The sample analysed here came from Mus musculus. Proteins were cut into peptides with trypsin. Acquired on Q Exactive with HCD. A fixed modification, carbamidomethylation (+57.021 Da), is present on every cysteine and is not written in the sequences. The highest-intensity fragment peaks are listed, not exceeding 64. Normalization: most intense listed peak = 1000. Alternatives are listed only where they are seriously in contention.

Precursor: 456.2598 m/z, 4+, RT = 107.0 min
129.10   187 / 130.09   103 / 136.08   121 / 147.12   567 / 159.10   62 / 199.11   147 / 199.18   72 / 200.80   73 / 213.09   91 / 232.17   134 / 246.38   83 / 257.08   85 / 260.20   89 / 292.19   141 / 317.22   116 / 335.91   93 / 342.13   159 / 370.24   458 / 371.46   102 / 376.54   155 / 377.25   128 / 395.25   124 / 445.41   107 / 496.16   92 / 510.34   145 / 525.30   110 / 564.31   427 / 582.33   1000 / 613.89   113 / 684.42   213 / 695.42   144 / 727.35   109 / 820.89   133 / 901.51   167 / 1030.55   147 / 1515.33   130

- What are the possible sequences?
  KGLAPDLPEDLYHLIK (confidence 0.99)

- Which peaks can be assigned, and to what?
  [(147.12, "y1"), (260.20, "y2"), (510.34, "y4"), (901.51, "y7"), (1030.55, "y8"), (564.31, "y9++"), (376.54, "y9+++"), (370.24, "b4"), (582.33, "b6"), (695.42, "b7"), (129.10, "y1-H2O"), (130.09, "y1-NH3"), (213.09, "int. PD"), (342.13, "int. PED"), (136.08, "immonium Y")]

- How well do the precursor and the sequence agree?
  Theoretical m/z 456.2582; mass error +3.5 ppm.

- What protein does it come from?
  Small ribosomal subunit protein uS15 (Rps13, P62301), residues 78 to 93.

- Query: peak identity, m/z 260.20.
  The signal at m/z 260.20 corresponds to y2, namely the last 2 residues (IK), charge 1+.

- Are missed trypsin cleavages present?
  Cleavage did not occur after K1; the total is 1.